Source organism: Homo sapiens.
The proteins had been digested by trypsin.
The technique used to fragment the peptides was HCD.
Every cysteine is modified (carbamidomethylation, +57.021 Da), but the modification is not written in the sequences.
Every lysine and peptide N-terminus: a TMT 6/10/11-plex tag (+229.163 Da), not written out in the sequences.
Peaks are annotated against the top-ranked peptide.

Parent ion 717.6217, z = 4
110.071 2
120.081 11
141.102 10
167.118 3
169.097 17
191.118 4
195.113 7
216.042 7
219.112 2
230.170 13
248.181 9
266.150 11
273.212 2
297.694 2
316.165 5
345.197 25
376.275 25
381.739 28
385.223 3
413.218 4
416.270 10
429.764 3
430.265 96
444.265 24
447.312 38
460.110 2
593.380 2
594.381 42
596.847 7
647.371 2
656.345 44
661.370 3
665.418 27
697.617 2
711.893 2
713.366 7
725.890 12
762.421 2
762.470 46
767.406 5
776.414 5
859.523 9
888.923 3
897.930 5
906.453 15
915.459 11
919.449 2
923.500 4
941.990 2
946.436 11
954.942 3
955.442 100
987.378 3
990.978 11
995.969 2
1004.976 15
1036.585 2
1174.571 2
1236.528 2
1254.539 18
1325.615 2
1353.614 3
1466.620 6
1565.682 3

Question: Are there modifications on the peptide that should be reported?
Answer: Yes, the peptide has phosphorylation on Y13.

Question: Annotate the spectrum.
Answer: {"y1": 376.275, "y2": 447.312, "y3": 594.381, "y3^2": 297.694, "y4": 665.418, "y5": 762.470, "y5^2": 381.739, "y6": 859.523, "y6^2": 430.265, "b1": 345.197, "b2": 444.265, "b4": 656.345, "b5": 713.366, "b7": 923.500, "b8": 1036.585, "b9^2": 596.847, "b10^2": 661.370, "b11^2": 725.890, "b12^2": 776.414, "b13^2": 897.930, "b14^2": 955.442, "b15^2": 1004.976, "b12-H2O^2": 767.406, "b13-H2O^2": 888.923, "b14-H2O^2": 946.436, "b15-H2O^2": 995.969, "a2": 416.270, "internal PA-CO": 141.102, "internal PP-CO": 167.118, "internal PA": 169.097, "internal AF-CO": 191.118, "internal PP": 195.113, "internal AF": 219.112, "internal PPA": 266.150, "internal PAF": 316.165, "internal PPAF": 413.218, "internal TY[+79.9663]D": 460.110, "imm. F": 120.081, "imm. Y(ph)": 216.042, "intact tag": 230.170}

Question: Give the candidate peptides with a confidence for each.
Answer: DVPDGPLLREETY[+79.9663]DVPPAFAK
ID confidence: 85%
Other candidates: DVPDGPLLREET[+79.9663]YDVPPAFAK - 15%
Too few site-determining ions to place the modification firmly.

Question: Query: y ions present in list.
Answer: y1, y2, y3, y4, y5 and y6.

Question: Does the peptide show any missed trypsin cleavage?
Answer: 1, on the C-terminal side of R9.

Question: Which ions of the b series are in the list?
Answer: b1, b2, b4, b5, b7, b8, b9, b10, b11, b12, b13, b14 and b15.

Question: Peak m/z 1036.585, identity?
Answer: The signal at m/z 1036.585 is annotated b8: the first 8 residues (DVPDGPLL), charge 1+.